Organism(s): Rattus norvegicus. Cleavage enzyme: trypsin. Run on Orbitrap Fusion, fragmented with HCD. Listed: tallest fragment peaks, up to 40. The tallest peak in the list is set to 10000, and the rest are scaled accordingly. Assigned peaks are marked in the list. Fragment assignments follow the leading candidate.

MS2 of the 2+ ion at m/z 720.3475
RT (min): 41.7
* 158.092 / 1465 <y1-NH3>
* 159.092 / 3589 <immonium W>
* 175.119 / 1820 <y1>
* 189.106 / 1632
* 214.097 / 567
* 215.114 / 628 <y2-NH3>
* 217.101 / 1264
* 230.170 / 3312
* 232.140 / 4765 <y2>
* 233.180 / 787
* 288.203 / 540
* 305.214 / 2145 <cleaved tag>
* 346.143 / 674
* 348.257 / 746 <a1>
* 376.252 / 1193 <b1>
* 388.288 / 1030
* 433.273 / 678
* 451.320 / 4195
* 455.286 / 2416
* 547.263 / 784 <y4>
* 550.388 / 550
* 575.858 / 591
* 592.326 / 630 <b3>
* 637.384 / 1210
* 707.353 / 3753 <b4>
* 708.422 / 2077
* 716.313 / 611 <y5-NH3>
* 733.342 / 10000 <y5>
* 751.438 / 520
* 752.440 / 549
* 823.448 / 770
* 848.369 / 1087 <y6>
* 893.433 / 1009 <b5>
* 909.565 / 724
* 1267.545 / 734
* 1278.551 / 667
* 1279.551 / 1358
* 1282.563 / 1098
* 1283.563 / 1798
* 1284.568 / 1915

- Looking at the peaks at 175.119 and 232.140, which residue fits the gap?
  That is a gap of 57.021, so it matches glycine (G) (residue mass 57.021).

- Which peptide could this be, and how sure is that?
  [TMTpro]-ASEDWWEGR
Confidence in the match: 99%
Alternatives: none found